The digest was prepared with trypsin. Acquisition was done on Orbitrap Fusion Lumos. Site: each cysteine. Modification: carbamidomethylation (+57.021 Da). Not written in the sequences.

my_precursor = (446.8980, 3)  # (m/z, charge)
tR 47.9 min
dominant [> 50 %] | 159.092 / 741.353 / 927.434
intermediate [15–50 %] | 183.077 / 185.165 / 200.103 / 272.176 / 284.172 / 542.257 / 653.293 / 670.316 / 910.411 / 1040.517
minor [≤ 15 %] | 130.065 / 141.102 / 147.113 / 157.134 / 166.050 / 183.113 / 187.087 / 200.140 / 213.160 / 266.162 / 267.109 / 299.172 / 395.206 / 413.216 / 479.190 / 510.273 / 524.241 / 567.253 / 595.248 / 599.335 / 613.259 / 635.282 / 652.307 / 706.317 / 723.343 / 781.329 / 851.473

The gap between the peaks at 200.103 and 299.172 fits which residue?
Subtraction gives 99.069, which matches the residue mass of valine (V) (99.068).

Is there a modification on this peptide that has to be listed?
No modifications to list.

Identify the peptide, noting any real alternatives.
AQVLWAQEEHK
Reliability: 99%

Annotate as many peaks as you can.
147.113 is y1, 159.092 is imm W, 183.077 is b2-NH3, 185.165 is int VL-CO, 200.103 is b2, 213.160 is int VL, 266.162 is y2-H2O, 267.109 is int EH, 284.172 is y2, 299.172 is b3, 395.206 is y3-H2O, 413.216 is y3, 542.257 is y4, 652.307 is y5-H2O, 653.293 is y5-NH3, 670.316 is y5, 723.343 is y6-H2O, 741.353 is y6, 910.411 is y7-NH3, 927.434 is y7, 1040.517 is y8

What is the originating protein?
2-oxoglutarate dehydrogenase, mitochondrial (g.20848, A0A1B6EUW2, Cuerna arida), residues 927 to 937 (other genes whose proteins hold it: 1).

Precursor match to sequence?
With a calculated m/z of 446.8982, the error comes to -0.5 ppm.

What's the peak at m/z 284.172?
The ion observed at m/z 284.172 is y2. It represents the last 2 residues (HK), charge 1+.